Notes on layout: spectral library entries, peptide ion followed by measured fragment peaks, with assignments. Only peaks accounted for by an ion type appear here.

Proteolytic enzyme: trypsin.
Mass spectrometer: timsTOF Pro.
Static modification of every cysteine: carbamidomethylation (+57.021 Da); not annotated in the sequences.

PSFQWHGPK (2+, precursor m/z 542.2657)
244.1664 5 y2+
301.1838 20 y3+
324.1409 12 internal WH
363.1640 7 internal SFQ
420.2296 13 y4-H2O+
438.2412 83 y4+
460.2184 15 b4+
533.7595 8 precursor-NH3++
624.3174 69 y5+
646.2934 17 b5+
735.3461 28 y6-NH3+
752.3791 47 y6+
899.4429 100 y7+
968.4636 16 y8-H2O+
986.4751 100 y8+
Probability: 0.99

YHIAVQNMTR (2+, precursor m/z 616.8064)
301.1270 25 b2+
414.2115 15 b3+
535.2745 26 y9++
535.7792 31 y9++ M+1
584.3124 6 b5+
649.3006 11 y5+
748.3682 15 y6+
819.4034 86 y7+
932.4869 100 y8+
Probability: 0.99

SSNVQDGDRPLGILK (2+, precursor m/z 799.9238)
388.1808 100 b4+
640.4299 32 y6+
661.8080 27 b13-NH3++
791.4113 93 precursor-NH3++
796.5313 61 y7+
803.3046 67 b8+
959.4150 26 b9+
968.5861 55 y9+
1083.6069 35 y10+
1084.6127 38 y10+ M+1
1169.5494 20 b11+
1211.6667 41 y11+
1226.5651 20 b12+
Probability: 0.99